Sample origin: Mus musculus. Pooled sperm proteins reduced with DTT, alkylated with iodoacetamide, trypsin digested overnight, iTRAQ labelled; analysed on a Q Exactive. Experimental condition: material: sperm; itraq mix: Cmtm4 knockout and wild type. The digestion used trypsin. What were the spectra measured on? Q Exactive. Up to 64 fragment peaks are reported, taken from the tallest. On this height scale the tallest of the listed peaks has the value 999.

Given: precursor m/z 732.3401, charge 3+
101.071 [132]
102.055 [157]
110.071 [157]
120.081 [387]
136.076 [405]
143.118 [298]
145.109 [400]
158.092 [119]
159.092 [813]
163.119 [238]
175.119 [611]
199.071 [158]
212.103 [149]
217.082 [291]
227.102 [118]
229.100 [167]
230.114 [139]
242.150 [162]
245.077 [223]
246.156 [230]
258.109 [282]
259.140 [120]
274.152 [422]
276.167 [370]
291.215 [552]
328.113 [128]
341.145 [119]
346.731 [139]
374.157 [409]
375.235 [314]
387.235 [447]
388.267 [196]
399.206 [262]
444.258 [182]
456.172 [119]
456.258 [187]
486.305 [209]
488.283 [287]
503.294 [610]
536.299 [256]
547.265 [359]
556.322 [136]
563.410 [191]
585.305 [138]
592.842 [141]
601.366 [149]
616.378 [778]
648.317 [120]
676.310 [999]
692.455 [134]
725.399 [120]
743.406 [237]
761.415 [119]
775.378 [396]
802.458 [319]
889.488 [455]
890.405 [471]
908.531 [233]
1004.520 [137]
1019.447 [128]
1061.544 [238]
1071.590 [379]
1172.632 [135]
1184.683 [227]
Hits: {"[iTRAQ4plex]-ELC[Carbamidomethyl]EVDEDGDSWLQVTR": "99%"}
Mods: an iTRAQ 4-plex tag on the N-terminus and carbamidomethylation on C3
Formula: C89[13C]3H143N24[15N]O35S
Theoretical neutral mass: 2193.9970 Da
Precursor mass error: +0.7 ppm
Intensity explained: 55%
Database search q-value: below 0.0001
Source protein: Nucleoporin NUP188 (Nup188, Q6ZQH8)
Organism: Mus musculus
Observed mass: 2193.998 Da
Order taken from the database: none
Explained peaks:
175.119	y1
276.167	y2
375.235	y3
503.294	y4
616.378	y5
802.458	y6
889.488	y7
1004.520	y8
1061.544	y9
274.152	b1
387.235	b2
547.265	b3
676.310	b4
775.378	b5
890.405	b6
1019.447	b7
158.092	y1-NH3
259.140	y2-NH3
246.156	a1
648.317	a4
217.082	int DE-CO
242.150	int LQ
245.077	int DE
101.071	imm(Q)
102.055	imm(E)
159.092	imm(W)
145.109	tag ion